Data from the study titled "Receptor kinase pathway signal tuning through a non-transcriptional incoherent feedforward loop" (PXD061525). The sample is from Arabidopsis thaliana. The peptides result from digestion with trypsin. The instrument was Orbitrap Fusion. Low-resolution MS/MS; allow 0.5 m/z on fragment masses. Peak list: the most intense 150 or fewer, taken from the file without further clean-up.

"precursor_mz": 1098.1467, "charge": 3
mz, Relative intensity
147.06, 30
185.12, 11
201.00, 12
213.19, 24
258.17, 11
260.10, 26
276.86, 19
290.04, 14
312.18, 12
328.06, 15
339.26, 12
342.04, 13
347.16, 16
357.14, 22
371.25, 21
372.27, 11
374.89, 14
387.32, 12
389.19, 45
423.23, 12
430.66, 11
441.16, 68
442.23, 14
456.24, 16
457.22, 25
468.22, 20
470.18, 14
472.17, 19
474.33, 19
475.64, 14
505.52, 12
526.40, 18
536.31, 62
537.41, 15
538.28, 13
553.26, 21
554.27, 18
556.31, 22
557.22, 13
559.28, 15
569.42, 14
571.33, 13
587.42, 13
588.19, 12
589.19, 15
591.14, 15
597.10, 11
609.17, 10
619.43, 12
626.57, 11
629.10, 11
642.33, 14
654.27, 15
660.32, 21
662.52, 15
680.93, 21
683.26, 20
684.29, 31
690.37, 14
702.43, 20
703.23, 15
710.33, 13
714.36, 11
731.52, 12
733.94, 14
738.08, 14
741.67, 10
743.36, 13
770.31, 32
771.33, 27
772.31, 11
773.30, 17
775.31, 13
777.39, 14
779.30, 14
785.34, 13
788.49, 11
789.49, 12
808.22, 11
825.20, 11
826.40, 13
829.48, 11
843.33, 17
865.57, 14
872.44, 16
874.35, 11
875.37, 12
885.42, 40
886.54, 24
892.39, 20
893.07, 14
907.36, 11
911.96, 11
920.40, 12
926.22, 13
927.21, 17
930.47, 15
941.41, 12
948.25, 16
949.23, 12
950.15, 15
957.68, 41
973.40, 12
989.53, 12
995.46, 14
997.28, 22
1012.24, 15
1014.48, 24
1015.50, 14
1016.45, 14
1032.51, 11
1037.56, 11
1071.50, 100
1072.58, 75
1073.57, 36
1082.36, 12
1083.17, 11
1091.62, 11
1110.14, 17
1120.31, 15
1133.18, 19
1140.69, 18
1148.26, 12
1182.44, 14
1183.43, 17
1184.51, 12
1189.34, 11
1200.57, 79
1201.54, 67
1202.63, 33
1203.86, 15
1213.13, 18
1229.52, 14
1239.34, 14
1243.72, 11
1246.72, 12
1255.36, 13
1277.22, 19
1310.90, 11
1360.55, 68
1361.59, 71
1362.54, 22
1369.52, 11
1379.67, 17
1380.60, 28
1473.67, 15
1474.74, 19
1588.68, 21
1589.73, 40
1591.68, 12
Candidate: ISESAVDSTTGSEDPDLDLC[Carbamidomethyl]EGEDSFFELK
Match confidence: 99%
Monoisotopic mass: 3291.4137 Da
Share of listed intensity explained: 34%
From protein: Membrane-associated kinase regulator 5 (MAKR5, Q9FLX4)
Position in protein: 25-54
Order taken from the database: I1-D14, P15-D16
Fragment matches:
| m/z | ion |
|---|---|
| 147.06 | y1 |
| 260.10 | y2 |
| 312.18 | b3-H2O |
| 371.25 | y3-H2O |
| 389.19 | y3 |
| 470.18 | b5-H2O |
| 536.31 | y4 |
| 537.41 | y4 isotope |
| 683.26 | y5 |
| 684.29 | b7-H2O |
| 770.31 | y6 |
| 885.42 | y7 |
| 886.54 | y7 isotope |
| 957.68 | y16²⁺ |
| 973.40 | b10-H2O |
| 1014.48 | y8 |
| 1015.50 | y8 isotope |
| 1071.50 | y9 |
| 1072.58 | y9 isotope |
| 1200.57 | y10 |
| 1201.54 | y10 isotope |
| 1360.55 | y11 |
| 1361.59 | b14-H2O |
| 1362.54 | b14-H2O isotope |
| 1473.67 | y12 |
| 1588.68 | y13 |
| 1591.68 | b16 |